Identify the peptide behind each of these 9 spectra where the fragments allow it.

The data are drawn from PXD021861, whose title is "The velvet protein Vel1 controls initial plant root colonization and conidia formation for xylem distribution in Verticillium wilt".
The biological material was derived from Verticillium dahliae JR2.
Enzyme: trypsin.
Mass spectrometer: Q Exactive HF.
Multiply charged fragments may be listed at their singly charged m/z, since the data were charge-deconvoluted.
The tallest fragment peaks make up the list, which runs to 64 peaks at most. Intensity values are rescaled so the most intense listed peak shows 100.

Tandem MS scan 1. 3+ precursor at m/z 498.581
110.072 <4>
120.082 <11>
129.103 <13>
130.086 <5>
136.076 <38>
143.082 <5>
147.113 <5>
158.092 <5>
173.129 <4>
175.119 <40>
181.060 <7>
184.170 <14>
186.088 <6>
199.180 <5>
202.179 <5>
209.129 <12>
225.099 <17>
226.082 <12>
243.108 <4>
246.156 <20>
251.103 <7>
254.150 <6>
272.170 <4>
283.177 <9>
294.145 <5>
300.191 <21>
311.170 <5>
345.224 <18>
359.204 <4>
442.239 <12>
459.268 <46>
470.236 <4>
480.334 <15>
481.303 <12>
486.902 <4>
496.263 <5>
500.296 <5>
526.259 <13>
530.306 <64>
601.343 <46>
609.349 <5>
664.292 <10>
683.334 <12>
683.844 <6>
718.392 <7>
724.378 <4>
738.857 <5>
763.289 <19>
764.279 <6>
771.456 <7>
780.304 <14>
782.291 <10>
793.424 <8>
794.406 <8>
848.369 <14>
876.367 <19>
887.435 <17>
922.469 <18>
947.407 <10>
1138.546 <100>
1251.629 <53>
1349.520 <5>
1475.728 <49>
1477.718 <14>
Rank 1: QNLSEEGLAANVAR with a sodium ion in place of a proton (+21.982 Da); the site is not settled [0.90]
Protein match: 60S ribosomal protein L13 (BJF96_g9689, A0A2J8E699)
Neutral mass: 1492.721 Da
Matched peaks: internal AA = 143.082; y1-NH3 = 158.092; y1 = 175.119; internal AN = 186.088; b2-H2O = 225.099; b2-NH3 = 226.082; b2 = 243.108; y2 = 246.156; y3 = 345.224; y4-NH3 = 442.239; y4 = 459.268; y10++ = 526.259; y5 = 530.306; y6 = 601.343; y13++ = 683.334; b7-NH3 = 763.289; y8 = 771.456; b7 = 780.304; b8-NH3 = 876.367; y9 = 922.469; b9-NH3 = 947.407; y11 = 1138.546; y12 = 1251.629

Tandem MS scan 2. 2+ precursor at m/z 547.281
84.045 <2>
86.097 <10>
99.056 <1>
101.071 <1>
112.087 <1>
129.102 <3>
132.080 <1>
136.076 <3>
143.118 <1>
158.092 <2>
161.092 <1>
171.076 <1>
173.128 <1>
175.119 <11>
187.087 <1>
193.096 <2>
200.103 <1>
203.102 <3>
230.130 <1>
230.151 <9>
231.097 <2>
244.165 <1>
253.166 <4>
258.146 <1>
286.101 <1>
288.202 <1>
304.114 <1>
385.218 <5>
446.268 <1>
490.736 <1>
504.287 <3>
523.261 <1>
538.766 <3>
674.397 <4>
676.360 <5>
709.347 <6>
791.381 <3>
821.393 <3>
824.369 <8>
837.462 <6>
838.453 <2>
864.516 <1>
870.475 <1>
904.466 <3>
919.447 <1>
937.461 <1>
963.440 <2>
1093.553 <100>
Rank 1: STDIETGTLR as its M+1 isotope [0.90]
PTMs: none
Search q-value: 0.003
Protein match: Beta-galactosidase (BJF96_g5060, A0AA44WHX0)
Neutral mass: 1092.547 Da (M+1 peak)
Matched peaks: imm E-H2O = 84.045; imm L/I = 86.097; imm R-NH3 = 112.087; y1-NH3 = 158.092; a2 = 161.092; b2-H2O = 171.076; y1 = 175.119; b3-H2O = 286.101; y2 = 288.202; b3 = 304.114; y4 = 446.268; y6 = 676.360; y8 = 904.466

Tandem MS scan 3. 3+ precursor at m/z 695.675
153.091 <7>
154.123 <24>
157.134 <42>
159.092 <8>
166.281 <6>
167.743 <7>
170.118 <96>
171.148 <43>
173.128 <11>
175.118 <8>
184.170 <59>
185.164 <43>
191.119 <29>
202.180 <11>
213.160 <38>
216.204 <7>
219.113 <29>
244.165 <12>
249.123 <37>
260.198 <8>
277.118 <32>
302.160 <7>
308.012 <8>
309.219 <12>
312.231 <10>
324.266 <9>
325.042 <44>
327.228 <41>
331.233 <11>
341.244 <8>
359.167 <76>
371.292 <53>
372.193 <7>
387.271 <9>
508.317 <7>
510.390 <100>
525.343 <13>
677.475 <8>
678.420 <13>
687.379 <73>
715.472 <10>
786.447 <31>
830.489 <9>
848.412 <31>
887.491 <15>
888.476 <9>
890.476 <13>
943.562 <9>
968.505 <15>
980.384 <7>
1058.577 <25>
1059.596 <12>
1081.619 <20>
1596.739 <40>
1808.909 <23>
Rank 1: EFLVNEEDTVTVGQDIVR, carrying a sodium ion in place of a proton (+21.982 Da) at an undetermined site [0.40]
Neutral mass: 2084.003 Da
Matched peaks: y1 = 175.118; a2 = 249.123; b2 = 277.118; b3-H2O = 372.193; y3 = 387.271; y6 = 687.379; y7 = 786.447; y15++ = 848.412; y8 = 887.491; b8-H2O = 980.384; y14 = 1596.739; y16 = 1808.909

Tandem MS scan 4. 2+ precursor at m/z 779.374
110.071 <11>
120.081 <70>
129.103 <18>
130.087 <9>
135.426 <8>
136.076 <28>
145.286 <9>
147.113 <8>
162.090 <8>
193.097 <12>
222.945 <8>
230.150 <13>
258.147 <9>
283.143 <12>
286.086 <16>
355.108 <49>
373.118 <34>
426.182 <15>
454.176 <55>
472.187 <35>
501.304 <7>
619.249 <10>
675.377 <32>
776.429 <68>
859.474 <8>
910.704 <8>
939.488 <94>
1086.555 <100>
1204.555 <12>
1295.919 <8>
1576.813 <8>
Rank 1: C[Pyro-carbamidomethyl]AASVFYTSSTRPK [0.70]
Neutral mass: 1556.733 Da
Matched peaks: imm F = 120.081; y1-H2O = 129.103; y1-NH3 = 130.087; imm Y = 136.076; y1 = 147.113; internal ASV = 258.147; b3 = 286.086; b4-H2O = 355.108; b4 = 373.118; b5-H2O = 454.176; b5 = 472.187; b6 = 619.249; y6 = 675.377; y7 = 776.429; y8 = 939.488; y9 = 1086.555

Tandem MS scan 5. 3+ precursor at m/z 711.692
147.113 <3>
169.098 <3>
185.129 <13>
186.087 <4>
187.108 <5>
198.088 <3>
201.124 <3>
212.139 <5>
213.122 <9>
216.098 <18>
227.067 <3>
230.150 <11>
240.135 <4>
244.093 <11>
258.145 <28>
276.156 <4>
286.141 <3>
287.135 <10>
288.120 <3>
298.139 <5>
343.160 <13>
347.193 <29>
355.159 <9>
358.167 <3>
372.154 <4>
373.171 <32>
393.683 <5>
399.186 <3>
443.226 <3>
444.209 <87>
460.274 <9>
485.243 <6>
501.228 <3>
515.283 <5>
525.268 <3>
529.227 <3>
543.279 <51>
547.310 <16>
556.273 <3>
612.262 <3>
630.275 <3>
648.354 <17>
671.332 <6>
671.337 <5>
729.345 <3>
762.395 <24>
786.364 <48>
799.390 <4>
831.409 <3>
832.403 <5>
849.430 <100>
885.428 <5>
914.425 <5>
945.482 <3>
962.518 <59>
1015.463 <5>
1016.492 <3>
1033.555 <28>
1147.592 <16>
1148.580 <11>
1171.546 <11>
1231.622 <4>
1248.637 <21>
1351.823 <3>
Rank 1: [Carbamidomethyl]-VTDAVQDVTNALSNTSIAEK [0.75]
Neutral mass: 2132.054 Da
Matched peaks: y1 = 147.113; internal AL = 185.129; internal NA = 186.087; internal TN-H2O = 198.088; internal VT = 201.124; internal TN = 216.098; a2 = 230.150; b2-H2O = 240.135; internal QD = 244.093; b2 = 258.145; y2 = 276.156; internal DAV = 286.141; internal TNA = 287.135; internal TDA = 288.120; internal VQD = 343.160; y3 = 347.193; b3-H2O = 355.159; b3 = 373.171; b4 = 444.209; y4 = 460.274; a5 = 515.283; b5-H2O = 525.268; b5 = 543.279; y5 = 547.310; y6 = 648.354; b6 = 671.337; y7 = 762.395; b7 = 786.364; y8-NH3 = 832.403; y8 = 849.430; b8 = 885.428; y9-NH3 = 945.482; y9 = 962.518; y10 = 1033.555; y11 = 1147.592; b11 = 1171.546; y12-NH3 = 1231.622; y12 = 1248.637

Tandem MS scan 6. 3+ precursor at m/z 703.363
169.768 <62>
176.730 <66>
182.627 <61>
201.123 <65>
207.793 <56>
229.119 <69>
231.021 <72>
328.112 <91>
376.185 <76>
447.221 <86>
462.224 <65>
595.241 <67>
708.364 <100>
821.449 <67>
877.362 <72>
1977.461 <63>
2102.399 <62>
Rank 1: DLFALPDDPTSLLFVATDR as its M+2 isotope [0.90]
PTMs: none
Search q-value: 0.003
Protein match: Phosphoribosylaminoimidazole-succinocarboxamide synthase (BJF96_g3707, A0A2J8C7T3)
Neutral mass: 2107.067 Da (M+2 peak)
Matched peaks: a2 = 201.123; b2 = 229.119; internal PDD = 328.112; b3 = 376.185; b4 = 447.221; y4 = 462.224; y6 = 708.364; y7 = 821.449

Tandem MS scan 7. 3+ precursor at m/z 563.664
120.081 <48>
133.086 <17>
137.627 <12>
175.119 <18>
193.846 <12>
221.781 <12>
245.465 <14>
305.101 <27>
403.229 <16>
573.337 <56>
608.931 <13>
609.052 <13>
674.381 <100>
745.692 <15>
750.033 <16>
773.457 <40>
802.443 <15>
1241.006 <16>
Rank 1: IAAQTGIFLVTGLVER as its M+1 isotope [0.90]
PTMs: none
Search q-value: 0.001
Protein match: CN hydrolase domain-containing protein (BJF96_g3938, A0AA44WK02)
Neutral mass: 1687.970 Da (M+1 peak)
Matched peaks: imm F = 120.081; y1 = 175.119; y3 = 403.229; y5 = 573.337; y6 = 674.381; y7 = 773.457; b8 = 802.443

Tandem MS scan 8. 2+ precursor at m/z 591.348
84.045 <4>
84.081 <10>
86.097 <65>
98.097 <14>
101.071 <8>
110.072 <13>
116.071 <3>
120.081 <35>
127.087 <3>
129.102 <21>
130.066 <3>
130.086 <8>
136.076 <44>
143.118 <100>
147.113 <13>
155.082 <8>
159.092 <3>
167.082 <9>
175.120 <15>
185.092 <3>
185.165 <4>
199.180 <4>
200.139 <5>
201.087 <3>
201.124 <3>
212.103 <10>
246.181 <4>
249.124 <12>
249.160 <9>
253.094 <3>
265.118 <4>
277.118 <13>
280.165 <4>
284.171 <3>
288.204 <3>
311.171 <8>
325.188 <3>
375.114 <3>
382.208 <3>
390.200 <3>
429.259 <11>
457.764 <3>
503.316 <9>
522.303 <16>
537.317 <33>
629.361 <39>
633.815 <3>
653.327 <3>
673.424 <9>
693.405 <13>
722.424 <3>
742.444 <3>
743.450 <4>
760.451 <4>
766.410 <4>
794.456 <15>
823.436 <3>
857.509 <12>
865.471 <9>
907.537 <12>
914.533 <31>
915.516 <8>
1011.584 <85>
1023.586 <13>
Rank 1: [Carbamidomethyl]-IPGPSGLGSLVK [0.90]
PTMs: carbamidomethylation on the N-terminus
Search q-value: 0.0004
Neutral mass: 1180.681 Da
Matched peaks: imm K-NH3 = 84.081; imm L/I = 86.097; internal PG-CO = 127.087; y1-H2O = 129.102; y1-NH3 = 130.086; a1 = 143.118; y1 = 147.113; internal PG = 155.082; internal PS-H2O = 167.082; internal PS = 185.092; internal SL = 201.124; y2 = 246.181; b3 = 325.188; y9++ = 429.259; y10++ = 457.764; y5 = 503.316; y7 = 673.424; y8-H2O = 742.444; y8 = 760.451; b9 = 823.436; y9 = 857.509; y10 = 914.533; y11 = 1011.584

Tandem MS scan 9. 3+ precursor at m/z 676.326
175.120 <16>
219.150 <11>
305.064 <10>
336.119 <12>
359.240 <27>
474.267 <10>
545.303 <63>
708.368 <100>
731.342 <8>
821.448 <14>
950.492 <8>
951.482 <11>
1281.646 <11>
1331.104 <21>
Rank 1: FVDGYYPAYELYADALR as its M+1 isotope [0.99]
PTMs: none
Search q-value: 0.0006
Protein match: SRP54-type proteins GTP-binding domain-containing protein (BJF96_g2463, A0A2J8CB17)
Neutral mass: 2025.956 Da (M+1 peak)
Matched peaks: y1 = 175.120; a2 = 219.150; internal DGY = 336.119; y3 = 359.240; y4 = 474.267; y5 = 545.303; y6 = 708.368; y7 = 821.448; y8 = 950.492; y11 = 1281.646